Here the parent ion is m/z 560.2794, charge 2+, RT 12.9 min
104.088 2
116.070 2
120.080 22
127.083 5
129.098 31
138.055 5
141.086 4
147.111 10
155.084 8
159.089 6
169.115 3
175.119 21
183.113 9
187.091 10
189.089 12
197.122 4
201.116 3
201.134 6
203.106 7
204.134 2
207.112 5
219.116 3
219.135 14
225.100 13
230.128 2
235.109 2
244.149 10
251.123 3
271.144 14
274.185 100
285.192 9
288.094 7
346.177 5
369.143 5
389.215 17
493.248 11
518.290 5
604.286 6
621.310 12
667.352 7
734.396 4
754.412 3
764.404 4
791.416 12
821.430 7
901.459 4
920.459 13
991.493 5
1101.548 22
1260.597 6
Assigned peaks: [(175.119, "y1 +R"), (493.248, "y4 +FGN"), (621.310, "y5 +Q"), (734.396, "y6 +L"), (791.416, "y7 +G"), (920.459, "y8 +E"), (991.493, "y9 +A"), (604.286, "y5-NH3"), (369.143, "b4-NH3"), (389.215, "internal LQF"), (120.080, "imm. F")]
Matches:
#1 QAEGLQFGNR	firm, 99%
Mass error: -2.3 ppm
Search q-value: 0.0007
Measured neutral mass: 1118.544 Da
Order not fixed by the main ion series: F7-N9

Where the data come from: enzyme=trypsin.